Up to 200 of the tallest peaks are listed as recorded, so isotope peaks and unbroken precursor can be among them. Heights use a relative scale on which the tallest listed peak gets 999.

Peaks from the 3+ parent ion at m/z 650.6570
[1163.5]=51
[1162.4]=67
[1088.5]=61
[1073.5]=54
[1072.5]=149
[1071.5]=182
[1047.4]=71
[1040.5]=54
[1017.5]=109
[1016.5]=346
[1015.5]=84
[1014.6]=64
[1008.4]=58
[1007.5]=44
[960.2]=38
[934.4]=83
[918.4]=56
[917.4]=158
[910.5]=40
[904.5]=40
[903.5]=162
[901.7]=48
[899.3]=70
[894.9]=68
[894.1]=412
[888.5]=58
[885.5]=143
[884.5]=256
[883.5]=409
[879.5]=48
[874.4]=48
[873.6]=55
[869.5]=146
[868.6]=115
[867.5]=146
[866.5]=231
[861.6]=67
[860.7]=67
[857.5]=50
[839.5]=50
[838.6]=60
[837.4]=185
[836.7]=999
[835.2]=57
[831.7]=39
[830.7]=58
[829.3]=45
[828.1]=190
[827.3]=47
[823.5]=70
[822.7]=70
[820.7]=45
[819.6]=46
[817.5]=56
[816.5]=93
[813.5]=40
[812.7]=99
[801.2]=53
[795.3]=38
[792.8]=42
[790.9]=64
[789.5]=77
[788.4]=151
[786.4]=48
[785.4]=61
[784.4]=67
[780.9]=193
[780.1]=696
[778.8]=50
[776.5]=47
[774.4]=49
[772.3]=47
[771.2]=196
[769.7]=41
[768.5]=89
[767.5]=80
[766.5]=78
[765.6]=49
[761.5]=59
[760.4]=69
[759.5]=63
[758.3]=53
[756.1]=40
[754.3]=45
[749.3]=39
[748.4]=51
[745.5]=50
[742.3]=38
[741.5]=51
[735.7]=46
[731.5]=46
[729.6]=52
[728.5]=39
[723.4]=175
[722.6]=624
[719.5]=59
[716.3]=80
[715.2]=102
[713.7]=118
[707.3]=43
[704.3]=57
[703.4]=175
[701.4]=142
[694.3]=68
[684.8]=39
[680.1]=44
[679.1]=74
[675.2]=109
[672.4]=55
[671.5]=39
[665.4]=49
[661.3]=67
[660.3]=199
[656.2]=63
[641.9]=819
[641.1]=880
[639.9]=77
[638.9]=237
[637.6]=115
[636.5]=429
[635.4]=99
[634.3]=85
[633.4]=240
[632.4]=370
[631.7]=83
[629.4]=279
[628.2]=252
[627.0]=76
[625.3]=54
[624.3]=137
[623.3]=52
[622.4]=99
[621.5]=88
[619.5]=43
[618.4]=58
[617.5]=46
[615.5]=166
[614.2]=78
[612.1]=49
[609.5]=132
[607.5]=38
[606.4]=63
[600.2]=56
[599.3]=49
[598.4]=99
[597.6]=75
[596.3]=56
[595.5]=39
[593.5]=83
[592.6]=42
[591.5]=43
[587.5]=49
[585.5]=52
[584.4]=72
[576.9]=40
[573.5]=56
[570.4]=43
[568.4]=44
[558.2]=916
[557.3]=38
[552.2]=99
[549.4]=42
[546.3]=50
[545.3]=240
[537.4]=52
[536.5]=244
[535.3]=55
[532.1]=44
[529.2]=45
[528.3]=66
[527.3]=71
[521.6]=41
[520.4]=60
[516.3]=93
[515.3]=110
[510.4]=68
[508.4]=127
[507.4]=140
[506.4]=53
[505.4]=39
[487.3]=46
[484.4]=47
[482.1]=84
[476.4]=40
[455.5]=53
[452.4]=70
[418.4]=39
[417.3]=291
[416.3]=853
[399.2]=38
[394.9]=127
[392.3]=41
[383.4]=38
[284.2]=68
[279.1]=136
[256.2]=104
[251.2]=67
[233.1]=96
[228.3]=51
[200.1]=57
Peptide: YDIDGDRVLDKDEQIR 0.99
Modified residues: none
Calculated mass: 1948.9490 Da
Precursor error: +0.1 ppm
Marked peaks: b2 279.1, b3 392.3, y6 2+ 394.9, y3 416.3, y3 isotope 417.3, b4 507.4, y4 545.3, y9 2+ or y14 3+ 558.2, y10 2+ 636.5, y5 660.3, b12 2+ 703.4, y12 2+ 722.6, y13 2+ 780.1, y6 788.4, y6 isotope 789.5, y14 2+ 836.7, y15 2+ 894.1, y7 903.5, y7 isotope 904.5, b8 934.4, y8 1016.5, y8 isotope 1017.5

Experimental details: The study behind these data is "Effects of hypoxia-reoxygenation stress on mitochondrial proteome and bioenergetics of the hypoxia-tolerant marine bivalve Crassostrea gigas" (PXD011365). The sample originates from Magallana gigas. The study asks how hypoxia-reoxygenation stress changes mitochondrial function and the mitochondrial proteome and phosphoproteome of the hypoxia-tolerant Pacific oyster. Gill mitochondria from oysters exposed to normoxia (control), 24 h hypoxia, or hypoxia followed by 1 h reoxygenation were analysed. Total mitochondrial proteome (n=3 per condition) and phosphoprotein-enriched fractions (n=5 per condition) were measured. The sample: material: gill mitochondria; extract: phosphoprotein-enriched mitochondrial proteins. Cleavage enzyme: trypsin. The fragment scans are low resolution (about ±0.5 m/z).